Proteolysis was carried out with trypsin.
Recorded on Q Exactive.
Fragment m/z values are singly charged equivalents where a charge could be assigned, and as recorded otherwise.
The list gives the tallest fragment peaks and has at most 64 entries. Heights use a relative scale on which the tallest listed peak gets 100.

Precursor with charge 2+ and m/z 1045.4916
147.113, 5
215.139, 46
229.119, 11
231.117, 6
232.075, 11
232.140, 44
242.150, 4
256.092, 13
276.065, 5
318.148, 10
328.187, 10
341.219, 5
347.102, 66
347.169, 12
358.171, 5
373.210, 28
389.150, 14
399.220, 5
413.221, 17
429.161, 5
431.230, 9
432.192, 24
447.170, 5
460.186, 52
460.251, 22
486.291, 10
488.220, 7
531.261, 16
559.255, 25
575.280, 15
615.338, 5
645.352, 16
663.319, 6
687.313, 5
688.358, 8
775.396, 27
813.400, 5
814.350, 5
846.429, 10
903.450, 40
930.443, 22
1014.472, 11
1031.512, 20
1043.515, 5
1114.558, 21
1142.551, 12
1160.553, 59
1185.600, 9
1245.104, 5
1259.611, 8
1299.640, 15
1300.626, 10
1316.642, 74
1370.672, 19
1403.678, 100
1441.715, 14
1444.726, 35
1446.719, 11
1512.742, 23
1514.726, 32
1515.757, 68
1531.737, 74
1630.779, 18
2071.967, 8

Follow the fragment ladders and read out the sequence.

In neutral form, the 2+ precursor at m/z 1045.4916 has a mass of 2088.969 Da.

We read the y series from the C-terminus, starting from water plus a proton (19.018):
y2 232.140: +213.122 = a gap consistent with G + R, or N + V
y3 347.169: +115.029 = D
y4 460.251: +113.082 = L/I
y5 575.280: +115.029 = D
y6 688.358: +113.078 = L/I
y7 775.396: +87.038 = S
y8 846.429: +71.033 = A
y9 903.450: +57.021 = G
y10 1031.512: +128.062 = Q
y11 1160.553: +129.041 = E
y12 1259.611: +99.058 = V
y13 1316.642: +57.031 = G
y14 1403.678: +87.036 = S
y15 1531.737: +128.059 = Q
Delta mass, final y ion to intact peptide (MH+): 558.24 = an open gap

b series, read from the N-terminus, beginning at a proton (1.007):
b2 232.075: +231.068 = a gap consistent with A + C(+57.02)
b3 347.102: +115.027 = D
b4 460.186: +113.084 = L/I
b5 559.255: +99.069 = V
b6 687.313: +128.058 = Q
b 930.443: +243.130 = a gap consistent with D + K, or R + S

So far the sequence reads [231.068 Da]DLVQSGVEQGASLDLD[213.122 Da], with masses in place of the unread parts. Any L could be I.

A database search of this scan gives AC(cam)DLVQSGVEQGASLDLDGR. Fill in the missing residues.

231.068 Da is AC(cam), whose residues add up to 231.068.
213.122 Da is GR, whose residues add up to 213.123.
Its calculated mass is 2088.975 Da, and the precursor gives 2088.969.

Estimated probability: 99%
Annotation:
y14	1403.678
y15	1531.737
y13	1316.642
b3	347.102
y11	1160.553
b4	460.186
y2	232.140
y9	903.450
y7	775.396
b5	559.255
a4	432.192
y4	460.251
b9	930.443
y10	1031.512
a5	531.261
y5	575.280
internal-C(cam)DL	389.150
y3	347.169
y11-H2O	1142.551
b2	232.075
internal-DL	229.119
internal-DLV	328.187
y8	846.429
y12	1259.611
y6	688.358
internal-C(cam)DLV	488.220
internal-C(cam)D	276.065
internal-LVQ	341.219
b6	687.313